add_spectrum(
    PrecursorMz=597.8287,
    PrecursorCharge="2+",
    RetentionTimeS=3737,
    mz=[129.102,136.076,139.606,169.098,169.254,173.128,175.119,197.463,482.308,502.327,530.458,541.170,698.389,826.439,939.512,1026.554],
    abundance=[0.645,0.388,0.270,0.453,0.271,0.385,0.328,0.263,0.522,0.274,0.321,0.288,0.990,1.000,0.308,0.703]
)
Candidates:
#1 APSLQSEPLPR, very strong, 99%
Modified residues: none
Formula: C52H87N15O17
Calculated mass: 1193.6404 Da
Backbone bonds with an ion: 6 of 10
From protein: Rab3 GTPase-activating protein non-catalytic subunit (Rab3gap2, Q8BMG7)
Residues: 912-922
Order not shown by the fragments: A1-P2, S6-E7, P8-P10
Fragment ions:
175.12,y1
482.31,y4
698.39,y6
826.44,y7
939.51,y8
1026.55,y9
169.10,b2

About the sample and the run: Organism: Mus musculus. The peptides result from digestion with trypsin. The spectra come from Orbitrap Exploris 480, and fragmentation was by HCD.